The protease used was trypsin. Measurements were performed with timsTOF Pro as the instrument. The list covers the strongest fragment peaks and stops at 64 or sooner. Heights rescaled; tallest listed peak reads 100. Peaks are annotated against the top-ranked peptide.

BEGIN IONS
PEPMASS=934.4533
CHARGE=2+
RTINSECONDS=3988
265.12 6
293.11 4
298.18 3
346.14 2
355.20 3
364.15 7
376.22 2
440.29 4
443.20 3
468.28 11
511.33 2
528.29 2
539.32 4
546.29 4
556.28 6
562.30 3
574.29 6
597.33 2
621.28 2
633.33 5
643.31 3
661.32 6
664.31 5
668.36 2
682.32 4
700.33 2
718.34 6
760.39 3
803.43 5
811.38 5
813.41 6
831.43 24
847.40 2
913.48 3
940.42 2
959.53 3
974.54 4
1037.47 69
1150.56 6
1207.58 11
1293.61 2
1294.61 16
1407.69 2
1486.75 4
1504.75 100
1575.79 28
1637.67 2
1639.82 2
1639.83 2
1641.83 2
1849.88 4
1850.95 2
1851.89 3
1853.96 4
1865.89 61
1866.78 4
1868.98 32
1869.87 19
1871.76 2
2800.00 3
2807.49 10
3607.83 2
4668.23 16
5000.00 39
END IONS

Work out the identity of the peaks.
376.22 = y_4, 664.31 = y_6 +C(+57.02)Q, 811.38 = y_7 +F, 940.42 = y_8 +E, 1037.47 = y_9 +P, 1150.56 = y_10 +I, 1207.58 = y_11 +G, 1294.61 = y_12 +S, 1407.69 = y_13 +I, 1504.75 = y_14 +P, 1575.79 = y_15 +A, 293.11 = b_2 +EY, 364.15 = b_3 +A, 574.29 = b_5 +PI, 661.32 = b_6 +S, 718.34 = b_7 +G, 831.43 = b_8 +I, 1486.75 = y_14-H2O, 346.14 = b_3-H2O, 443.20 = b_4-H2O, 556.28 = b_5-H2O, 643.31 = b_6-H2O, 700.33 = b_7-H2O, 813.41 = b_8-H2O, 265.12 = a_2, 546.29 = a_5, 633.33 = a_6, 803.43 = a_8, 298.18 = internal PIS, 355.20 = internal PISG, 468.28 = internal PISGI

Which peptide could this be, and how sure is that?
{"EYAPISGIPEFC(+57.02)QASAK": 0.99}

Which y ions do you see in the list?
y4, y6, y7, y8, y9, y10, y11, y12, y13, y14 and y15.

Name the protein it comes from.
Aspartate aminotransferase (EDS130_LOCUS20877, A0A814QF44, Adineta ricciae), residues 121 to 137 (other genes whose proteins hold it: 2).